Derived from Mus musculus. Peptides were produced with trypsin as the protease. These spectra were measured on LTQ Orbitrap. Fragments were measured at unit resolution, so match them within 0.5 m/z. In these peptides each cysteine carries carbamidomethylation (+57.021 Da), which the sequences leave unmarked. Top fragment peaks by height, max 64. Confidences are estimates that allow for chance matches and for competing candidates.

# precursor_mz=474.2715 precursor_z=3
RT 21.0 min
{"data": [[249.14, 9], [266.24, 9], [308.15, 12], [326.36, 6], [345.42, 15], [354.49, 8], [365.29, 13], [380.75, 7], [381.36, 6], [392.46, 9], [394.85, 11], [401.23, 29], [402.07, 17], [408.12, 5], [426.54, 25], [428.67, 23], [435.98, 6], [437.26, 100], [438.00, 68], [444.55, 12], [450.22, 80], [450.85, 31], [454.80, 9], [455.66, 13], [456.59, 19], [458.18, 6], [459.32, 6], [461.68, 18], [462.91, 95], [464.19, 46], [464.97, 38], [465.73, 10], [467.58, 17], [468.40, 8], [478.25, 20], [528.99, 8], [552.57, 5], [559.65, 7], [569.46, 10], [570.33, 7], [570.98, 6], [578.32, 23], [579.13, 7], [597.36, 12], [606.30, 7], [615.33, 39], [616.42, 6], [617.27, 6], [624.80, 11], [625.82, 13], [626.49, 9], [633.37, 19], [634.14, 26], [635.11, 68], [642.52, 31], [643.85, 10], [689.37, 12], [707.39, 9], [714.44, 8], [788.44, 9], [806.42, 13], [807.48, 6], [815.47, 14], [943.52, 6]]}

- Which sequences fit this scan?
  #1 HQVIQTVHPVEK[+6.0201] | 0.99

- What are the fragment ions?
  381.36 = y3, 615.33 = y5, 308.15 = y5^2, 714.44 = y6, 815.47 = y7, 408.12 = y7^2, 528.99 = y9^2, 642.52 = y11^2, 266.24 = b2, 365.29 = b3, 606.30 = b5, 707.39 = b6, 806.42 = b7, 635.11 = b11^2, 597.36 = y5-H2O, 569.46 = y10-H2O^2, 689.37 = b6-H2O, 788.44 = b7-H2O, 394.85 = b7-H2O^2, 625.82 = b11-H2O^2, 450.22 = a4, 478.25 = y4 or b4, 578.32 = y10^2 or a5, 616.42 = y5 isotope, 807.48 = b7 isotope

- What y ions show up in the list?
  y3, y5, y6, y7, y9 and y11.

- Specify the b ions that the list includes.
  b2, b3, b5, b6, b7 and b11.